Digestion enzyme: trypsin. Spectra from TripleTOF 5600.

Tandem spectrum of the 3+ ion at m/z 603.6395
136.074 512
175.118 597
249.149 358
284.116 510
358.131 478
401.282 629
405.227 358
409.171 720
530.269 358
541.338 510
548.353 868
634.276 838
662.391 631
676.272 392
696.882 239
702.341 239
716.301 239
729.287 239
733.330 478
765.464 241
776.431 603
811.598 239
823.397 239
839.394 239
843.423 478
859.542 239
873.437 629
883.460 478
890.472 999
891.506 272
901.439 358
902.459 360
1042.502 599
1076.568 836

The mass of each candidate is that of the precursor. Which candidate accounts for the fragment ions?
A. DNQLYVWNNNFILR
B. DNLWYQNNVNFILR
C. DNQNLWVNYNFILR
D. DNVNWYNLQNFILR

DNQLYVWNNNFILR, labeled A. How many b and y ions does each candidate match? 8 for A, 4 for B, 5 for C and 4 for D.

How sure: 99%
Interpreted peaks: 136.074 (imm Y); 175.118 (y1); 358.131 (b3); 401.282 (y3); 530.269 (y8-NH3++); 548.353 (y4); 634.276 (b5); 662.391 (y5); 776.431 (y6); 890.472 (y7)